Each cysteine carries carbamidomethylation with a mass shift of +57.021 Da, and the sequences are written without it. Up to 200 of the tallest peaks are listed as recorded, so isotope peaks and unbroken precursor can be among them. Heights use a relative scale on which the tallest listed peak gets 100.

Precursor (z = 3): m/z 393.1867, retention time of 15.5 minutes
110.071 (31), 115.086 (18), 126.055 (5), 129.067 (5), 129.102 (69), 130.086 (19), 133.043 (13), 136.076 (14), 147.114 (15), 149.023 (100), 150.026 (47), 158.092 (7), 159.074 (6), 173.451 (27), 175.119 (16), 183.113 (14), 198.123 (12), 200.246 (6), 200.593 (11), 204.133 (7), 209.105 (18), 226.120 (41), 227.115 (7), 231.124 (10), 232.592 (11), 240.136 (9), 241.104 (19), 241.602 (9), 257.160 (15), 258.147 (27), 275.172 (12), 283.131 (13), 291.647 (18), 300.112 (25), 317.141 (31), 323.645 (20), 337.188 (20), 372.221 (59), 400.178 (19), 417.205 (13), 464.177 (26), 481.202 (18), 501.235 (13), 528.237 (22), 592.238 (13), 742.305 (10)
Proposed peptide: CRM(ox)QVDPQK (prob. 99%)
Precursor mass error: +0.3 ppm
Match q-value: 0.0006
Protein match: Solute carrier family 25 member 3 (Slc25a3, Q8VEM8)
Position in protein: 86-94
Taxon: Mus musculus
Measured neutral mass: 1176.538 Da
Order taken from the database: C1-R2, V5-P7
Labelled peaks:
129.10	y1-H2O
130.09	y1-NH3
133.04	a1
147.11	y1
159.07	b2^2
232.59	b3^2
257.16	y2-H2O
258.15	y2-NH3
275.17	y2
300.11	b2-NH3
317.14	b2
400.18	b3-CH4SO
464.18	b3
528.24	b4-CH4SO
592.24	b4

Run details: Sampled organism(s): Mus musculus. The study tests whether a peripheral nerve crush injury triggers dystonia-like movement in mice carrying the DYT-TOR1A knock-in mutation, compared with wild-type mice. Cortex, striatum and cerebellum from injured and naive animals were profiled by proteomics as part of a multi-omic analysis. The sample: material: cerebral cortex; treatment: naive (no nerve injury); fraction: 5. The protease here was trypsin. Data were collected with HCD fragmentation on Orbitrap Fusion.